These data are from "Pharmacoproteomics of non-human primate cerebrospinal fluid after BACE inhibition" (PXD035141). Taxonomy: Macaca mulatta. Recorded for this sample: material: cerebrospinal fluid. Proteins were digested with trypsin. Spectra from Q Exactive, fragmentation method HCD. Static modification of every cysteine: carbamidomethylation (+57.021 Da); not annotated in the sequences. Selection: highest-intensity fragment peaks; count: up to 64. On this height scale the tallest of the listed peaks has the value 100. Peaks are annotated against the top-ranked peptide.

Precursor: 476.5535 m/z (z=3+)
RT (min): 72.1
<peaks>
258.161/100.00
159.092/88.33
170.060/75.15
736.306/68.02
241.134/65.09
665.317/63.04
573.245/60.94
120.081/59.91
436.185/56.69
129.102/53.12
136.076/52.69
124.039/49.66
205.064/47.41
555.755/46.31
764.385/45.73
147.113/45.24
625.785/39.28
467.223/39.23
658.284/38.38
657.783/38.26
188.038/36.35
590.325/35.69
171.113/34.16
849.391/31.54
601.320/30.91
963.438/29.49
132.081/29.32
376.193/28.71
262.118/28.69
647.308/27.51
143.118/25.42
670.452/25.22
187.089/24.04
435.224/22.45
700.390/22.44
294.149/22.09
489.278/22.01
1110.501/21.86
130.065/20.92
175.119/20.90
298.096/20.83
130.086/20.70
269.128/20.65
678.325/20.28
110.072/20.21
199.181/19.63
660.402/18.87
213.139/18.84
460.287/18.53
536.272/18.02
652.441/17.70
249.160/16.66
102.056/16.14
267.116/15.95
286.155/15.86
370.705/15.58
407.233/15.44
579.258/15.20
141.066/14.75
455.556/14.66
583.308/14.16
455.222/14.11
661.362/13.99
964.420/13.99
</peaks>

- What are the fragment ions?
  147.113 (y1 +K) | 436.185 (y3 +CE) | 573.245 (y4 +H) | 736.306 (y5 +Y) | 849.391 (y6 +I) | 963.438 (y7 +N) | 1110.501 (y8 +F) | 555.755 (y8(2+)) | 657.783 (y10(2+) +GM(ox)) | 171.113 (b2 +LG) | 579.258 (b5 +M(ox)FN) | 129.102 (y1-H2O) | 130.086 (y1-NH3) | 625.785 (y10-CH4SO(2+)) | 143.118 (a2) | 455.222 (precursor-CH4SO(3+)) | 102.056 (immonium E) | 110.072 (immonium H) | 120.081 (immonium F) | 136.076 (immonium Y) | 455.556 (precursor-CH4SO(3+) iso1) | 658.284 (y10(2+) iso1)

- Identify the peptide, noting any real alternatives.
  LGM(ox)FNIYHCEK
Probability correct: 0.99

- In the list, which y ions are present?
  y1, y3, y4, y5, y6, y7, y8 and y10.

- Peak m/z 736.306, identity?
  The ion observed at m/z 736.306 is y5. It represents the last 5 residues (YHCEK), charge 1+.

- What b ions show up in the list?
  b2 and b5.

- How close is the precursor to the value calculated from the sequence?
  The deviation from the calculated m/z of 476.5531 is +0.9 ppm.